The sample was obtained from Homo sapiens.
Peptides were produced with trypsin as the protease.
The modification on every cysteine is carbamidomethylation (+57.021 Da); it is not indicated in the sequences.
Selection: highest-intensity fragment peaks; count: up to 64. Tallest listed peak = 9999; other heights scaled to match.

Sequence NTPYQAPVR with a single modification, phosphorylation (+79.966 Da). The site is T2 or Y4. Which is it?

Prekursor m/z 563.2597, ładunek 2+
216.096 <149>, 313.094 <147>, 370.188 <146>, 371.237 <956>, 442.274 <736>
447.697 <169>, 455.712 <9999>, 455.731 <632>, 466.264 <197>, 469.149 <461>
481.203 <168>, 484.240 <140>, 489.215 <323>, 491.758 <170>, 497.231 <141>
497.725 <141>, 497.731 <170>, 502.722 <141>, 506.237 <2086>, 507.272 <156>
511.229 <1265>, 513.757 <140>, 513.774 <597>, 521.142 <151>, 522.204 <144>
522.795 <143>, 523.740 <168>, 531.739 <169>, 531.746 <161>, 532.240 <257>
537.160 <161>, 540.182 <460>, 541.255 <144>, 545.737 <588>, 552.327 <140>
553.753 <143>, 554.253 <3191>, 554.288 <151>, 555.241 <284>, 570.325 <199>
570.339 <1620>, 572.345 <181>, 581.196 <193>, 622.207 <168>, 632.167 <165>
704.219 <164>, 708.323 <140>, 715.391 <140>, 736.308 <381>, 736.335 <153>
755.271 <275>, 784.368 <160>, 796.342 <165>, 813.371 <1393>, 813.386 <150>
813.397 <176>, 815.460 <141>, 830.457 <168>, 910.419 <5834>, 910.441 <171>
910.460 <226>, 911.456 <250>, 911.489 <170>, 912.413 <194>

The modification lies on Y4, hence NTPY(ph)QAPVR. Evidence: y7²⁺ at 455.712, y6 at 813.371 and y7 at 910.419. Fits Y4. Does not fit T2.

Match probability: 0.99
Peak annotations: [(371.237, "y3"), (442.274, "y4"), (570.339, "y5"), (813.371, "y6"), (910.419, "y7"), (455.712, "y7²⁺"), (506.237, "y8²⁺"), (216.096, "b2"), (755.271, "b6"), (796.342, "y6-NH3"), (497.231, "y8-H2O²⁺"), (497.725, "y8-NH3²⁺"), (554.253, "prec-H2O²⁺"), (469.149, "internal-PY(ph)Q"), (540.182, "internal-PY(ph)QA"), (736.308, "internal-PY(ph)QAPV"), (497.731, "y8-H2O²⁺ iso1")]